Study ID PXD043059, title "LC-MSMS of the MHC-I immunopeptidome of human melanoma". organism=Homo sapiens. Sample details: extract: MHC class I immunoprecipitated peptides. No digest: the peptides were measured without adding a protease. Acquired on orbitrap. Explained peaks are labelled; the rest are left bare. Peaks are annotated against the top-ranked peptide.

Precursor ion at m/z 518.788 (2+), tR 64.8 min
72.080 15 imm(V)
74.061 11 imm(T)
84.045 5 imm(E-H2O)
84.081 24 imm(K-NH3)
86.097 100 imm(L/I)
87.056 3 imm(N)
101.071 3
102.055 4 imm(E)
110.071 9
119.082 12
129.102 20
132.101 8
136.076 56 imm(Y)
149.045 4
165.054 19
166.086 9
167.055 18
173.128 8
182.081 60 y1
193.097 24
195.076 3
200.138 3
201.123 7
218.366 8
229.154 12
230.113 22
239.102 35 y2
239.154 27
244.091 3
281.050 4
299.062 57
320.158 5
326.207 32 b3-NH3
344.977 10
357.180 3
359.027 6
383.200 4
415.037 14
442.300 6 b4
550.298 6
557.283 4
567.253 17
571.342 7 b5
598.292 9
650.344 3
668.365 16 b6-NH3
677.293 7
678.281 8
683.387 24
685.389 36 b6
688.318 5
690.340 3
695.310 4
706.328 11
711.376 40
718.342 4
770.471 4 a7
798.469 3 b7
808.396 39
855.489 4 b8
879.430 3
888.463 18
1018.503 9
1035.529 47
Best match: KLTVENIGY
Assignment confidence: very high, 98%
Calculated monoisotopic mass: 1035.5601 Da
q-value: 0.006
Organism: Homo sapiens